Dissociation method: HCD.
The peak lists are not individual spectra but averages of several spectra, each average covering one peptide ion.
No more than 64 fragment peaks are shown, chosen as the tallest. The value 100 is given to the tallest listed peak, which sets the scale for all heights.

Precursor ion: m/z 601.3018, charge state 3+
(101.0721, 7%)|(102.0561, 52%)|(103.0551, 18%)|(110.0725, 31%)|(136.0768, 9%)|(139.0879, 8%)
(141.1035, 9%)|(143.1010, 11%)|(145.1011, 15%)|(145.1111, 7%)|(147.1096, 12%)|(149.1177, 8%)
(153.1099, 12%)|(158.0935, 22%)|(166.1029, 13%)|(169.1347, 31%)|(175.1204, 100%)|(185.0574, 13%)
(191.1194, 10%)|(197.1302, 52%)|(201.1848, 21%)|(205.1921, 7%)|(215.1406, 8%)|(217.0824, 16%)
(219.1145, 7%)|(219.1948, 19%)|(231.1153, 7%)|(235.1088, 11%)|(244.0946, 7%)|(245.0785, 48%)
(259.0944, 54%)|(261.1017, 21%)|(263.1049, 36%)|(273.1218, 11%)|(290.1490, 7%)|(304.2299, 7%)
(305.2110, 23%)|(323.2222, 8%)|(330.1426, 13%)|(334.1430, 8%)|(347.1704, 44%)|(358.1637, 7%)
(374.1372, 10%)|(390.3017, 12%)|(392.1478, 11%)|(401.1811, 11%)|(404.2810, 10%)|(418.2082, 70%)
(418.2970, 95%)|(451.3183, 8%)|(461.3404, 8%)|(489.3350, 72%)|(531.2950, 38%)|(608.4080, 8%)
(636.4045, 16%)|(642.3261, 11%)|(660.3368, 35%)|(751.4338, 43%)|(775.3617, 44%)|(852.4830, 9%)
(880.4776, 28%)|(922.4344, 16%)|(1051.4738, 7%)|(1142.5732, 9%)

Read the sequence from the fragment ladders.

The precursor sits at m/z 601.3018 with charge 3+, so the neutral mass is 1800.884 Da.

y series (read from the C-terminus; start 19.018, water plus a proton):
y1 175.1204: +156.1026 = R
y2 290.1490: +115.0286 = D
y3 347.1704: +57.0214 = G
y4 418.2082: +71.0378 = A
y5 531.2950: +113.0868 = L/I
y6 660.3368: +129.0418 = E
y7 775.3617: +115.0249 = D
y8 922.4344: +147.0727 = F
y9 1051.4738: +129.0394 = E
From the final y ion to the whole peptide (MH+): 750.42 = a gap that this step does not resolve

In the b series, reading runs from the N-terminus and begins at a proton (1.007):
b1 418.2970: +417.2897 = L/I with the terminal +304.21
b2 489.3350: +71.0380 = A
b3 636.4045: +147.0695 = F
b4 751.4338: +115.0293 = D
b5 880.4776: +129.0438 = E
b7 1142.5732: +262.0956 = a gap that fits D + F, or M + M (order open)

Match = [iTRAQ8plex]-LAFDEFDELAGDR, mass (calc.) = 1800.884 Da. Telling L from I takes more than these masses.

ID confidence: secure, 99%
Peak identities: 102.0561: imm. E, 158.0935: y1-NH3, 175.1204: y1, 191.1194: AF-CO internal, 217.0824: DE-CO internal, 219.1145: AF internal, 235.1088: FD-CO internal, 244.0946: AGD internal, 245.0785: DE internal, 263.1049: FD internal, 273.1218: y2-NH3, 290.1490: y2, 305.2110: intact tag, 330.1426: y3-NH3, 334.1430: AFD internal, 347.1704: y3, 358.1637: DEL internal, 374.1372: FDE-H2O internal, 390.3017: a1, 392.1478: FDE internal, 401.1811: y4-NH3, 418.2082: y4, 418.2970: b1, 461.3404: a2, 489.3350: b2, 531.2950: y5, 608.4080: a3, 636.4045: b3, 642.3261: y6-H2O, 660.3368: y6, 751.4338: b4, 775.3617: y7, 852.4830: a5, 880.4776: b5, 922.4344: y8, 1051.4738: y9, 1142.5732: b7